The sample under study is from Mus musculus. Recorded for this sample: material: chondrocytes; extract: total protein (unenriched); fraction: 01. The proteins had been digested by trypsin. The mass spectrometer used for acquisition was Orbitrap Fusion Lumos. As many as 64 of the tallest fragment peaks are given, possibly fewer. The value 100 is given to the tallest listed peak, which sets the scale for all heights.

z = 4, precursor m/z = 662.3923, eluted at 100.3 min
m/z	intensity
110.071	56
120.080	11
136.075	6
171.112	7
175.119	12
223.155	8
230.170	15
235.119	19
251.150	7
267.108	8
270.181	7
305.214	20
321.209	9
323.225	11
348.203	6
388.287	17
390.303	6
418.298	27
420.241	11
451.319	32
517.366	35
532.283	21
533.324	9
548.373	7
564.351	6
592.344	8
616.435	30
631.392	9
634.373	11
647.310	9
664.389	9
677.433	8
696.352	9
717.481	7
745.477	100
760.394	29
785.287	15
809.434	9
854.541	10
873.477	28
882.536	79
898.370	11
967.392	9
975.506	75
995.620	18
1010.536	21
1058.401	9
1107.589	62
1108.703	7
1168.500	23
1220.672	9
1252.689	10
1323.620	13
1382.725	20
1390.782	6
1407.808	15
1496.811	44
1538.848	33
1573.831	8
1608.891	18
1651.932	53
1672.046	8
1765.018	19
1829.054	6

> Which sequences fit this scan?
(tmtpro)-IVVEHIIMK(tmtpro)PSC(cam)PLFVR
Assignment confidence: confident, 99%

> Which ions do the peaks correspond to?
ion	m/z
y1 +R	175.119
y5	631.392
y8 +PSC(cam)	975.506
y9 +K(tmtpro)	1407.808
y10 +M	1538.848
y11 +I	1651.932
y12 +I	1765.018
b1 +(tmtpro)-I	418.298
b2 +V	517.366
b3 +V	616.435
b4 +E	745.477
b5 +H	882.536
b6 +I	995.620
b7 +I	1108.703
b9 +MK(tmtpro)	1672.046
y9-NH3	1390.782
a1	390.303
a4	717.481
a5	854.541
int. HI-CO	223.155
int. HI	251.150
int. EH	267.108
int. MK(tmtpro)	564.351
int. IMK(tmtpro)	677.433
Imm-H	110.071
Imm-F	120.080
cleaved tag	305.214

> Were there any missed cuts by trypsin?
Zero missed sites.